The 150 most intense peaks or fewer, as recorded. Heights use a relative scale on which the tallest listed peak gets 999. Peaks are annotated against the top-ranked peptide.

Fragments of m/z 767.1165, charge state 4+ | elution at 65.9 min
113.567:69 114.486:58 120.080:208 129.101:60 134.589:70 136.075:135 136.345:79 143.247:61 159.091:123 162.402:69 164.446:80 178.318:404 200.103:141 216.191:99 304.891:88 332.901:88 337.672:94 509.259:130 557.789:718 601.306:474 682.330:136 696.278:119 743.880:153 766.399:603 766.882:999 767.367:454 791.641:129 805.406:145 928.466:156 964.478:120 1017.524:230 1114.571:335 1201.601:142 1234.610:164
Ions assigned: y9 1017.524, y9++ 509.259, y10 1114.571, y10++ 557.789, y11 1201.601, y11++ 601.306, y13++ 743.880, y21+++ 805.406, y25+++ 964.478, immonium F 120.080, immonium W 159.091
Match: SSFESNPFRDPSLDWVSPPSSSIHHPR [low, 60%] / none of these [low, 40%]
Measured neutral mass: 3064.437 Da

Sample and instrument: The study's record names Yarrowia lipolytica and Rhodotorula toruloides. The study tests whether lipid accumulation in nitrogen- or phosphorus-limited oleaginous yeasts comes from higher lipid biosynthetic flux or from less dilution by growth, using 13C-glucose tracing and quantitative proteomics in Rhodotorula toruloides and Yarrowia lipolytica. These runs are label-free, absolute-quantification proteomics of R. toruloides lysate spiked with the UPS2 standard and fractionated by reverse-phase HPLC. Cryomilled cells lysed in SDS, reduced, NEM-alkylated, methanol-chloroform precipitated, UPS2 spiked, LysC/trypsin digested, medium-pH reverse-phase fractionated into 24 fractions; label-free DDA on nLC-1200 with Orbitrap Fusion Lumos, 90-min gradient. Sample details: strain: IFO0880; material: cells; method: label-free data-dependent acquisition, Orbitrap Fusion Lumos. The proteins had been digested by trypsin. Fragmented by HCD.